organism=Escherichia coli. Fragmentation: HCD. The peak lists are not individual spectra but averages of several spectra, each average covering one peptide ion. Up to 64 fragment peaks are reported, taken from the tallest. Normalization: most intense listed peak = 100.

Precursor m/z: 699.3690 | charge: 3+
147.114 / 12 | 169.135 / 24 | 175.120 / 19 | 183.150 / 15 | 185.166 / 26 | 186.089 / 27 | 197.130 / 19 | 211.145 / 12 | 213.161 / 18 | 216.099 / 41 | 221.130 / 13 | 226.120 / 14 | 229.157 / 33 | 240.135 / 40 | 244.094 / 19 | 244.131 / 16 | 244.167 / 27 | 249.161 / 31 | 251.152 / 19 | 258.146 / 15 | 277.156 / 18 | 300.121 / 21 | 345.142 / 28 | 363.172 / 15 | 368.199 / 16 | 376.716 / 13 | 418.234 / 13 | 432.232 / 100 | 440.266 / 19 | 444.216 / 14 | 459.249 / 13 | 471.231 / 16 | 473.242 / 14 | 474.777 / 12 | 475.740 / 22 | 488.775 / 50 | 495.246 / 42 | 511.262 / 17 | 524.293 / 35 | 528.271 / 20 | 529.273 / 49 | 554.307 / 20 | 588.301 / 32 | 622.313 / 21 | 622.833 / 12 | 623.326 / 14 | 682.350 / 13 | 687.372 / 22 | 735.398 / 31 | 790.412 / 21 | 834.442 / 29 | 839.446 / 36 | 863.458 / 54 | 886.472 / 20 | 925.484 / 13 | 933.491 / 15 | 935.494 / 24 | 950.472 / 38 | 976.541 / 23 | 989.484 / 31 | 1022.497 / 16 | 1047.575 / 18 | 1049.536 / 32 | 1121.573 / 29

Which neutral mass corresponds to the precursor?
The calculation (m/z − 1.00728) × 3 returns 2095.085 Da.

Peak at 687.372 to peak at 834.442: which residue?
Observed difference: 147.070. Matching residue: phenylalanine (F). Residue mass: 147.068.

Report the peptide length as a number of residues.
The peptide is 18 residues long.

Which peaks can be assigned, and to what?
244.167 → y2+ +KP
588.301 → y5+ +SQE
687.372 → y6+ +V
834.442 → y7+ +F
1049.536 → y9+ +SQ
251.152 → b2+ +LH
459.249 → b4+ +AH
622.313 → b5+ +Y
735.398 → b6+ +L
368.199 → b6++
863.458 → b7+ +Q
432.232 → b7++
976.541 → b8+ +L
488.775 → b8++
1047.575 → b9+ +A
524.293 → b9++
473.242 → y8-NH3++
622.833 → b11-H2O++
623.326 → b11-NH3++
345.142 → int. SQE
363.172 → int. SQF
444.216 → int. VSQE

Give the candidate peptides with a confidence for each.
LHAHYLQLASQFVSQEKP
Certainty: 99%
Alternative assignments: none close

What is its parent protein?
Dephospho-CoA kinase (coaE, P0A6I9), residues 189 to 206.